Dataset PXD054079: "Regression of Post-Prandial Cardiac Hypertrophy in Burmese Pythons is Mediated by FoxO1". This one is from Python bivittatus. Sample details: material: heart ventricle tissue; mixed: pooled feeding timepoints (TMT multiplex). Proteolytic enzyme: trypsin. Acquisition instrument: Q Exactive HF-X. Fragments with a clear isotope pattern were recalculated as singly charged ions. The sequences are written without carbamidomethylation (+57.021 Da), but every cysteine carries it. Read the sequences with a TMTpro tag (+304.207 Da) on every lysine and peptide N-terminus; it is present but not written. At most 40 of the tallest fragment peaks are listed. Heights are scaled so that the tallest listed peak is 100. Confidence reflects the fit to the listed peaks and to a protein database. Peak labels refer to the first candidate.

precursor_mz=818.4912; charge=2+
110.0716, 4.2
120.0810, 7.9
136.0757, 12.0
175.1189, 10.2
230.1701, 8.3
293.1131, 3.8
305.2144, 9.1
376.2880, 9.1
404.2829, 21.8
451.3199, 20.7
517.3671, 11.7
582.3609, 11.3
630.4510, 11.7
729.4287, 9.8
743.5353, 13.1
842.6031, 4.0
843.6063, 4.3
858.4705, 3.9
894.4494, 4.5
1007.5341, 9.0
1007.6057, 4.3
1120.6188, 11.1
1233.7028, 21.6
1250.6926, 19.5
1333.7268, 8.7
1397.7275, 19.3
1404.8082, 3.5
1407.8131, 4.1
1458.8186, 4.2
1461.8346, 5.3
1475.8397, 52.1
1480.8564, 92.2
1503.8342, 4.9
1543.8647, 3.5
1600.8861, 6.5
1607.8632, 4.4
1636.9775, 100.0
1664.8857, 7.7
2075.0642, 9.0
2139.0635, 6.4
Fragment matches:
mz,ion
175.1189,y1+ +R
404.2829,b1+ +V
517.3671,b2+ +L
630.4510,b3+ +L
743.5353,b4+ +L
842.6031,b5+ +V
376.2880,a1+
120.0810,immonium F
305.2144,whole tag
Candidates, best first:
* VLLLVQSFQER (prob. 99%)
Elemental formula: C69[13C]7H127N17[15N]2O20 | Calculated mass: 1634.9680 Da | Bonds covered: 6 of 10 | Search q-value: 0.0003 | Protein: SUN domain-containing protein 1 isoform X1 (SUN1, A0A9F2R9I4) | Position in protein: 502-512 | Order not fixed by the main ion series: Q6-E10